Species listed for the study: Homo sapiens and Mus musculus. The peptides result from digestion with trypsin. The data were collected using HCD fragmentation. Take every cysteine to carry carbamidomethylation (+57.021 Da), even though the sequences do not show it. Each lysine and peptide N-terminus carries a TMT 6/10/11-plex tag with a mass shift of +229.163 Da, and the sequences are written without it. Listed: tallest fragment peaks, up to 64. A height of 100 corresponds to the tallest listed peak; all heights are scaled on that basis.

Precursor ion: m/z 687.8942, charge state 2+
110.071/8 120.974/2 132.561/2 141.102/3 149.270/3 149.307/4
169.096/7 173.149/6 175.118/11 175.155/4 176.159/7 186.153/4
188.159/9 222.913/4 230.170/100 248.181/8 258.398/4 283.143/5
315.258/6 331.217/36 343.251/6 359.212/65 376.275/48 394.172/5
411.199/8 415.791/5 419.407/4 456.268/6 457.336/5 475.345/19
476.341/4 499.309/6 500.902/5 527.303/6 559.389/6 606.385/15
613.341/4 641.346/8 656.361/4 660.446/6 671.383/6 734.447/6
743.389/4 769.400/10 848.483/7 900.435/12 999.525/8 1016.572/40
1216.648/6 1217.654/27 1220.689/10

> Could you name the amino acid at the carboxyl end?
Lysine [K].

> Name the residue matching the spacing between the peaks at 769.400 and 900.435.
A gap of 131.035 fits methionine (M), residue mass 131.040.

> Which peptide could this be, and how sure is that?
EPANQMVK
How sure: very high, 99%
Could also be: none in contention

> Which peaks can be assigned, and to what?
141.102 is internal PA-CO; 169.096 is internal PA; 230.170 is tag ion; 331.217 is a1; 359.212 is b1; 376.275 is y1; 411.199 is internal PANQ; 456.268 is b2; 457.336 is y2-H2O; 475.345 is y2; 499.309 is a3; 527.303 is b3; 606.385 is y3; 641.346 is b4; 734.447 is y4; 769.400 is b5; 848.483 is y5; 900.435 is b6; 999.525 is b7; 1016.572 is y7

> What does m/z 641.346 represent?
m/z 641.346: b4, the first 4 residues (EPAN), charge 1+.